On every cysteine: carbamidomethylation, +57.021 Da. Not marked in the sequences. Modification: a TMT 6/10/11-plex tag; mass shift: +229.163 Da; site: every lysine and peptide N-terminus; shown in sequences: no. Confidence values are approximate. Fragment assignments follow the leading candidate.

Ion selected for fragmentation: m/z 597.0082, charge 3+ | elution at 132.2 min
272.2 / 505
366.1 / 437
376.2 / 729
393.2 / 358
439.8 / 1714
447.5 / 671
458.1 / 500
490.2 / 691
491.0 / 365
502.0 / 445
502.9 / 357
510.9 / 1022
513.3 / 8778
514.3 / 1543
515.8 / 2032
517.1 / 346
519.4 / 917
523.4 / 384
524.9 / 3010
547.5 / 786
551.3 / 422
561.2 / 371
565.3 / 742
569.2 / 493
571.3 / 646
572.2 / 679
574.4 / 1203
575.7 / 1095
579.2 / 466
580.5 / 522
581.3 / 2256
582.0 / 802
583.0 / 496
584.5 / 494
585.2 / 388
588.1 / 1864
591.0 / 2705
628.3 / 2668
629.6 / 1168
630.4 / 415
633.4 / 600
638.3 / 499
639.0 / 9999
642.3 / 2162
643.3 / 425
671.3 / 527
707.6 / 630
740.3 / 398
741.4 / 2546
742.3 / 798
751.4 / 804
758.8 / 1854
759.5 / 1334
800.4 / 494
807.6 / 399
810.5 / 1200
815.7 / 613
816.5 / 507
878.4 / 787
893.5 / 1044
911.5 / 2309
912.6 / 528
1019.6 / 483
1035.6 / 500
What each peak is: 439.8 (y7 2+); 490.2 (y8 2+); 513.3 (y4); 514.3 (y4 iso1); 515.8 (b8-H2O 2+); 524.9 (b8 2+); 571.3 (b3); 574.4 (y10 2+); 581.3 (b9 2+); 591.0 (prec-H2O 3+); 628.3 (y5); 639.0 (b10 2+); 642.3 (b4); 643.3 (b4 iso1); 741.4 (y6); 742.3 (y6 iso1); 751.4 (b12 2+); 810.5 (b6); 878.4 (y7); 893.5 (b7-H2O); 911.5 (b7); 912.6 (b7 iso1)
Best hit: VEIAPATHLDPQLR
Confidence: 99%
Modifications: only the fixed ones | Formula: C77[13C]4H134N21[15N]O23 | Calculated monoisotopic mass: 1788.0097 Da | Mass error: -3.9 ppm | Protein match: Pyruvate carboxylase, mitochondrial (Pc, P52873) | Taxon: Rattus norvegicus

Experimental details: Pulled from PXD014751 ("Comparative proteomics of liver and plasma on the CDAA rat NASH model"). Species of origin: Rattus norvegicus. Cleaved with trypsin. The instrument in this experiment was Orbitrap Fusion Lumos; ions were fragmented by CID. Low-resolution MS/MS; allow 0.5 m/z on fragment masses.